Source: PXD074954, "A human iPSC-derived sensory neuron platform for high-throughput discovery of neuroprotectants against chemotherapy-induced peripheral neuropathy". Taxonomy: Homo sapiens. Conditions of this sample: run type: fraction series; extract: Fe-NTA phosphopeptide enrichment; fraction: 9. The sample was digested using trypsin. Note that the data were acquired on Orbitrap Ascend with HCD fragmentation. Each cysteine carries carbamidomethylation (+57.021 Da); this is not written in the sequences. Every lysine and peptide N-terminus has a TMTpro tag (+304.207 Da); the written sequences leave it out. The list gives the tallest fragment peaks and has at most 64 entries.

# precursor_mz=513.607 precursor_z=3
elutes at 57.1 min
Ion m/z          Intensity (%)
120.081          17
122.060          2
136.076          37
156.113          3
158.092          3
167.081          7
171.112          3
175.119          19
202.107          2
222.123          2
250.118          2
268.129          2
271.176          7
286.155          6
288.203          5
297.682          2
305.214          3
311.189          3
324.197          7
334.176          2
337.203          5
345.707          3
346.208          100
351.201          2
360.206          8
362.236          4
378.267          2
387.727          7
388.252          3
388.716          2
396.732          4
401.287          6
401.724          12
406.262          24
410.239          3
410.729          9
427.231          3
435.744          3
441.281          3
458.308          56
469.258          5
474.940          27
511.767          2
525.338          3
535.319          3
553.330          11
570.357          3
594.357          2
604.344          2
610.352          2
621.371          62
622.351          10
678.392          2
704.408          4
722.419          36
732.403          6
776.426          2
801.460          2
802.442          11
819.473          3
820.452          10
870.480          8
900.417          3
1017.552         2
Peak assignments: {"621.371": "y(5)", "458.308": "y(4)", "136.076": "immonium Y", "722.419": "y(6)", "406.262": "b(1)", "175.119": "y(1)", "120.081": "immonium F", "401.724": "y(7)-NH3²⁺", "553.330": "b(2)", "802.442": "y(7)-NH3", "820.452": "b(5)-H3PO4", "622.351": "b(3)-H3PO4", "271.176": "y(2)-NH3", "401.287": "y(3)", "288.203": "y(2)", "704.408": "y(6)-H2O", "900.417": "b(5)-H2O", "305.214": "cleaved tag", "819.473": "y(7)", "171.112": "int(GL)", "441.281": "y(4)-NH3", "525.338": "a(2)", "311.189": "y(5)²⁺", "158.092": "y(1)-NH3", "535.319": "b(2)-H2O", "410.239": "y(7)²⁺", "334.176": "int(YGL)", "378.267": "a(1)", "604.344": "y(5)-NH3", "801.460": "y(7)-H2O"}
Interpretation: TFS[+79.9663]PTYGLLR 90%
Monoisotopic mass: 1537.7866 Da
Matched intensity: 59%
Cleavages seen: 9 of 9
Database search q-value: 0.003
Protein match: Synemin (SYNM, O15061)
Protein positions: 427-436
Species: Homo sapiens